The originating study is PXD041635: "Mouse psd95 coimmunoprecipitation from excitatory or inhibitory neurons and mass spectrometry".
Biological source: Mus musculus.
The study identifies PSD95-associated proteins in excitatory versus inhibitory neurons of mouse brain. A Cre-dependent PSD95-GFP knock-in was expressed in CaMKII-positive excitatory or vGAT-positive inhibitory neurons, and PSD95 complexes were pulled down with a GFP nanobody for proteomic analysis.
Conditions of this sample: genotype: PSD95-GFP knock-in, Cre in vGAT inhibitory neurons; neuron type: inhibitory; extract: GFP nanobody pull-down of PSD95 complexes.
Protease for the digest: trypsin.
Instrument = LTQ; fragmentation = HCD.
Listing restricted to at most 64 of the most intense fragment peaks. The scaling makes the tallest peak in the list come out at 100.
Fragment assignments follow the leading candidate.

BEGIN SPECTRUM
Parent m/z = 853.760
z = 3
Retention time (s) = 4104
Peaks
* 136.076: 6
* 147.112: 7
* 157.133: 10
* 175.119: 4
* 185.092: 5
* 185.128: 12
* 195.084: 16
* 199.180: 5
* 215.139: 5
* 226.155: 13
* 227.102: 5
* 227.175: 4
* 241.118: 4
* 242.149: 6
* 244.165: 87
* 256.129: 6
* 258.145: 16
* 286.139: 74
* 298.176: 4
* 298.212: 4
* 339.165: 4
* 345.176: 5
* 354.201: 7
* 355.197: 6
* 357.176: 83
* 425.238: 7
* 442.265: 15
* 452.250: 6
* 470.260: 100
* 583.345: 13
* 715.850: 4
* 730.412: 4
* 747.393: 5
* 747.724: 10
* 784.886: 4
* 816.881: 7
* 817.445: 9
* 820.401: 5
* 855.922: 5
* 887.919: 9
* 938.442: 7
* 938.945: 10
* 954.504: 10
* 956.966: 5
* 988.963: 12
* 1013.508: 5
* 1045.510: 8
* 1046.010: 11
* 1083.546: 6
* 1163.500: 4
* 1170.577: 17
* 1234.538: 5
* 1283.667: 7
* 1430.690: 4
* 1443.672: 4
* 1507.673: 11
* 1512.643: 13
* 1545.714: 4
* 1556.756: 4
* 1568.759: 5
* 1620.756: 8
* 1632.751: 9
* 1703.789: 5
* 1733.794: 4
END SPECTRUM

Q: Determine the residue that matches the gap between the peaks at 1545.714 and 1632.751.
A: Gap 87.037: serine (S), residue mass 87.032.

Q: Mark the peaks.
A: y1 +K = 147.112; y2 +P = 244.165; y6 = 730.412; y7 +S = 817.445; y8 +H = 954.504; y9 +E = 1083.546; y10 +S = 1170.577; y11 +L = 1283.667; y12 +M[Oxidation] = 1430.690; y12++ = 715.850; y13 +D = 1545.714; y14 +S = 1632.751; y14++ = 816.881; y15 +A = 1703.789; y16++ +A = 887.919; y17++ +T = 938.442; b3 +DGI = 286.139; b4 +A = 357.176; b5 +I = 470.260; b6 +I = 583.345; b19++ = 988.963; b20++ +I = 1045.510; y2-H2O = 226.155; y3-H2O = 355.197; y14-CH4SO = 1568.759; y14-CH4SO++ = 784.886; y16-CH4SO++ = 855.922; b4-H2O = 339.165; b5-H2O = 452.250; a3 = 258.145; a5 = 442.265; IA-CO internal = 157.133; IA internal = 185.128; II-CO internal = 199.180; IT internal = 215.139; PE internal = 227.102; II internal = 227.175; GIA internal = 242.149; IAI internal = 298.212; TTAA internal = 345.176; y17++ isotope = 938.945; b20++ isotope = 1046.010

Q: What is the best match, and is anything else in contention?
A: DGIAIITTAASDM[Oxidation]LSEHSFIPEPK
Confidence: high, 99%
Other possibilities: none